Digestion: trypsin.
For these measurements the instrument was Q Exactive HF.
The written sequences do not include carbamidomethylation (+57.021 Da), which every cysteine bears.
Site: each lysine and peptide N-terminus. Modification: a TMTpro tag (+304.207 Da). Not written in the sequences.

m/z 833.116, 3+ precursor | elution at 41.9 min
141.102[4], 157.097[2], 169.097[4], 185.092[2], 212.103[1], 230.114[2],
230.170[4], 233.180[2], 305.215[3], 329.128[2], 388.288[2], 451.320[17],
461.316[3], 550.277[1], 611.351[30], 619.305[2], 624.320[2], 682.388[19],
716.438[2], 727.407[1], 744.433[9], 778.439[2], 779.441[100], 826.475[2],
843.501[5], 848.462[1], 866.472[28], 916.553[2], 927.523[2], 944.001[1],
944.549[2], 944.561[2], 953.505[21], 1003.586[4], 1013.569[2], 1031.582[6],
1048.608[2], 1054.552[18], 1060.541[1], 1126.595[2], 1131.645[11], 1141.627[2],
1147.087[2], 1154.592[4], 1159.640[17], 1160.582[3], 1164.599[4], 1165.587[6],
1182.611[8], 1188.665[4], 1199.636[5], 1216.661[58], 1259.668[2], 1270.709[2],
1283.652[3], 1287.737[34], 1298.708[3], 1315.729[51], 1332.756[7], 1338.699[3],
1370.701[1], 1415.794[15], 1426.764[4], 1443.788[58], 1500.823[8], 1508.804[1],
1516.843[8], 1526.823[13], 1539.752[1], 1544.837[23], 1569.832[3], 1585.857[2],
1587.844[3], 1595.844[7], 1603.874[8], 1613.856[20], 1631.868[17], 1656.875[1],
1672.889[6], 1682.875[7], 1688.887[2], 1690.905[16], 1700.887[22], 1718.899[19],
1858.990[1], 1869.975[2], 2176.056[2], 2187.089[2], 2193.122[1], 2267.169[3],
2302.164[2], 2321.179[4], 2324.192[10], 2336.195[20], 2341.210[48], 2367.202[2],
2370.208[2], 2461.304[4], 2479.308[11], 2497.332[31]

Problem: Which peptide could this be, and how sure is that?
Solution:
1. RGPEVTSQGVQTSSPACK, probability 99%

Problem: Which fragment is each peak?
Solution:
451.32 y1
611.35 y2
682.39 y3
779.44 y4
866.47 y5
953.51 y6
1054.55 y7
1182.61 y8
1338.70 y10
461.32 b1
744.43 b4
843.50 b5
944.55 b6
1031.58 b7
1159.64 b8
1216.66 b9
1315.73 b10
1443.79 b11
1544.84 b12
1631.87 b13
1718.90 b14
944.00 b16++
848.46 y5-H2O
1164.60 y8-H2O
1165.59 y8-NH3
727.41 b4-NH3
826.48 b5-NH3
927.52 b6-NH3
1013.57 b7-H2O
1141.63 b8-H2O
1199.64 b9-NH3
1298.71 b10-NH3
1426.76 b11-NH3
1526.82 b12-H2O
1613.86 b13-H2O
1700.89 b14-H2O
1869.98 b16-NH3
716.44 a4
916.55 a6
1003.59 a7
1131.65 a8
1188.67 a9
1287.74 a10
1415.79 a11
1516.84 a12
1603.87 a13
1690.91 a14
2497.33 precursor
141.10 int(PA-CO)
157.10 int(GV)
169.10 int(PA)
185.09 int(SP)
212.10 int(QT-H2O)
230.11 int(QT)
329.13 int(PAC)
305.22 whole tag

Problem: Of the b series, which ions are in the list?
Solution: b1, b4, b5, b6, b7, b8, b9, b10, b11, b12, b13, b14 and b16.